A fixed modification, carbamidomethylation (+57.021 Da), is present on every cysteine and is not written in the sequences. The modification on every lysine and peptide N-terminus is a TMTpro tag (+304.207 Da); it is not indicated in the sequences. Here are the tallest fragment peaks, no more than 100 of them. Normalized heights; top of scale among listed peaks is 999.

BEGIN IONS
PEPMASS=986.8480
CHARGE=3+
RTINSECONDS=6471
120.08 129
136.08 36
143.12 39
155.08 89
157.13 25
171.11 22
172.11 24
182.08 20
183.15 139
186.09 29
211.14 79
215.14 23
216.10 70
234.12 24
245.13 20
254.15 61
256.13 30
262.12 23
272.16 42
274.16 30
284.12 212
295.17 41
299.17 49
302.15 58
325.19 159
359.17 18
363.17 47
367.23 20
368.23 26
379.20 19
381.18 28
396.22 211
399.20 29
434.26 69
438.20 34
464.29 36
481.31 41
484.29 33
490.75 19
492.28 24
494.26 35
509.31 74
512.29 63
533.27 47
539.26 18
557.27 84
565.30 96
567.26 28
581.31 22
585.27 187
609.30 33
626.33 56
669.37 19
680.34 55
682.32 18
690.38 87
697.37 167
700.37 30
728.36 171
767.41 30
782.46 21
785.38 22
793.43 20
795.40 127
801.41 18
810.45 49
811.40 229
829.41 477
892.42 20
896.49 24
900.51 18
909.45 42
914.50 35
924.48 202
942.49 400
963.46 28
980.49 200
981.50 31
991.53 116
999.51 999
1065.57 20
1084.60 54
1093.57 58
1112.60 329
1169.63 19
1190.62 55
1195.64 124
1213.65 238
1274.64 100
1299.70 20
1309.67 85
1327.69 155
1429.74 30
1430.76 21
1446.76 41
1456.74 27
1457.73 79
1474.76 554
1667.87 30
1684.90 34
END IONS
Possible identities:
* EMYTLGITNFPIPGEPGFPLNAIY, firm, 99%
Modifications: only the fixed ones; Monoisotopic mass: 2957.5210 Da; Mass error: +0.4 ppm; Intensity explained: 81%; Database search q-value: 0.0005; Specificity: one end was not made by the enzyme
Interpreted peaks: 120.08 immonium F, 136.08 immonium Y, 143.12 internal-LG-CO, 155.08 internal-PG, 171.11 internal-LG, 182.08 y1, 183.15 internal-PI-CO, 186.09 internal-NA, 211.14 internal-PI, 215.14 internal-TL, 216.10 internal-TN, 234.12 internal-NF-CO, 245.13 internal-FP, 254.15 internal-TLG-H2O, 262.12 internal-NF, 272.16 internal-TLG, 284.12 internal-PGE, 295.17 y2, 299.17 internal-LNA, 302.15 internal-PGF, 325.19 internal-PLN, 359.17 internal-NFP, 363.17 internal-TNF, 381.18 internal-PGEP, 396.22 internal-PLNA, 399.20 internal-PGFP, 434.26 b1, 438.20 internal-PGEPG, 494.26 internal-PIPGE, 509.31 internal-PLNAI, 512.29 internal-PGFPL, 565.30 b2, 585.27 internal-PGEPGF, 626.33 internal-PGFPLN, 690.38 y6, 700.37 a3, 728.36 b3, 801.41 a4, 811.40 b4-H2O, 829.41 b4, 914.50 a5, 924.48 b5-H2O, 942.49 b5, 981.50 b6-H2O, 991.53 y9, 999.51 b6, 1084.60 a7, 1112.60 b7, 1195.64 b8-H2O, 1213.65 b8, 1274.64 y12, 1299.70 a9, 1309.67 b9-H2O, 1327.69 b9, 1446.76 a10, 1456.74 b10-H2O, 1457.73 b10-NH3, 1474.76 b10, 1667.87 b12-NH3, 1684.90 b12

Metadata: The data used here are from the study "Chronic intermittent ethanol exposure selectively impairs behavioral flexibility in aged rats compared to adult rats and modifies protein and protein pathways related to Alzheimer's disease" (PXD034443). The sample originates from Rattus norvegicus. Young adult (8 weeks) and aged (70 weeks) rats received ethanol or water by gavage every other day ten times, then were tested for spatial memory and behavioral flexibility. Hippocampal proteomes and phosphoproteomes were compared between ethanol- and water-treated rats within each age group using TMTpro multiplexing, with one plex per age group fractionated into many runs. Digestion: trypsin. Which instrument? Q Exactive HF.